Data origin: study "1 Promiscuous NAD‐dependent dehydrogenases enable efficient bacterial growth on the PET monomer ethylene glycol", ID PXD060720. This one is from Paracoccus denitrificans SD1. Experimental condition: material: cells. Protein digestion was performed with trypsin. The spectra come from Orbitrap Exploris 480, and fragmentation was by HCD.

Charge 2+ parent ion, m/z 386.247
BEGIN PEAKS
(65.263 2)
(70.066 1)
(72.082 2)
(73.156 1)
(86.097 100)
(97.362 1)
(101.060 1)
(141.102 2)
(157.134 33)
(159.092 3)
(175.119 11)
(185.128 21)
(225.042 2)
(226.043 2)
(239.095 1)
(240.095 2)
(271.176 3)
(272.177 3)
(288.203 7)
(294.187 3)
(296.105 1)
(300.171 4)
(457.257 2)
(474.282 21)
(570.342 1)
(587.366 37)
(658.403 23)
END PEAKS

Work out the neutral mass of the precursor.
The value is 770.479 Da, the product of (m/z − 1.00728) and 2.

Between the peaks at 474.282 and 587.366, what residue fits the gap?
Gap: 113.084 | Match: leucine or isoleucine (L/I) | Residue mass: 113.084

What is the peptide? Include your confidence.
#1 IALGNRK: 85%

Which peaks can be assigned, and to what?
86.097 imm(L/I)
157.134 a_2+
185.128 b_2+
294.187 y_5++
457.257 y_4-NH3+
474.282 y_4+
570.342 y_5-NH3+
587.366 y_5+
658.403 y_6+